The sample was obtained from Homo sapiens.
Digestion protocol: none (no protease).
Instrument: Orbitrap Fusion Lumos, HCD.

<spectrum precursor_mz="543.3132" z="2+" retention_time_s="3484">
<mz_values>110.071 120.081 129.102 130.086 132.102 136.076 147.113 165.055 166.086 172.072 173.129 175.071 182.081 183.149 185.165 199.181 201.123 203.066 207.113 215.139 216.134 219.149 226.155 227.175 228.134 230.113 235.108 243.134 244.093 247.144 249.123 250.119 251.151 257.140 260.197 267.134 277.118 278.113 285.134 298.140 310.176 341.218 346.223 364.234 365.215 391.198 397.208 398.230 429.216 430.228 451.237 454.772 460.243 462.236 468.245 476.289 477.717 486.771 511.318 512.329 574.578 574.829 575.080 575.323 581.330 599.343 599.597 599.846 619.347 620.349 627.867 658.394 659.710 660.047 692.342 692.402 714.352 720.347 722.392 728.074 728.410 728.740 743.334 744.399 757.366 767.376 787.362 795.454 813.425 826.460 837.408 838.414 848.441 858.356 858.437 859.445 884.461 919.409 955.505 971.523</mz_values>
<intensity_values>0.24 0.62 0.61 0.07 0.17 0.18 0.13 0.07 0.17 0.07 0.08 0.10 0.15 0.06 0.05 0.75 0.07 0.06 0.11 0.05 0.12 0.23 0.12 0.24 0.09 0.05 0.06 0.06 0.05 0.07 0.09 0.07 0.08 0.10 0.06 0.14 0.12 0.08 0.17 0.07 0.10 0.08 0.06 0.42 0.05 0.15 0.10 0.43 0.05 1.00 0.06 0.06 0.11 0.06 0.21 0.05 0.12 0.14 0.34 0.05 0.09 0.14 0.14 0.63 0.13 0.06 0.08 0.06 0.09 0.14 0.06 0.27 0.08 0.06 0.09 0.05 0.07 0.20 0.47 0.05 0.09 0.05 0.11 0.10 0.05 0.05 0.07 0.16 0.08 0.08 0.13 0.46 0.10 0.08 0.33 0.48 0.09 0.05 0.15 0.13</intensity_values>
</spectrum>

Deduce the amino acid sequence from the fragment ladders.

Neutral mass 1084.612 Da (precursor m/z 543.3132, 2+).

y series | from C-terminus | start H2O + H+ (19.018):
y1 147.113: +128.095 = K
y2 260.197: +113.084 = L/I
y ion 575.323: +315.126 = perhaps E + W (order unknown)
y ion 722.392: +147.069 = F
y ion 859.445: +137.053 = H
Gap between the last y ion and the whole peptide (MH+): 226.17 = possibly L/I + L/I

Starting from a proton (1.007), the b series reads from the N-terminus:
b2 227.175: +226.168 = possibly L/I + L/I
b3 364.234: +137.059 = H

Sequence with mass gaps: (226.168 Da)HF(315.126 Da)LK. L is written for L/I.

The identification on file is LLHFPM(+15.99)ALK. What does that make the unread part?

- LL: calculated 226.168, observed 226.168
- PM(+15.99)A: calculated 315.125, observed 315.126
Calculated mass 1084.610 Da; observed 1084.612 Da.

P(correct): 0.99
Interpreted peaks: 110.071: H immonium | 120.081: F immonium | 129.102: y1-H2O+ | 130.086: y1-NH3+ | 147.113: y1+ | 199.181: a2+ | 227.175: b2+ | 260.197: y2+ | 346.223: b3-H2O+ | 364.234: b3+ | 398.230: y7-CH4SO++ | 429.216: int PM(+15.99)AL | 430.228: y7++ | 454.772: y8-CH4SO++ | 486.771: y8++ | 575.323: y5+ | 658.394: y6-CH4SO+ | 722.392: y6+ | 795.454: y7-CH4SO+ | 859.445: y7+ | 955.505: y8-NH3+
Likely interfering peptide: ILNYIASKY (2+, m/z 542.81): 182.081: y1+ | 310.176: y2+ | 341.218: b3+ | 397.208: y3+ | 468.245: y4+ | 581.330: y5+ | 858.437: y7+ | 971.523: y8+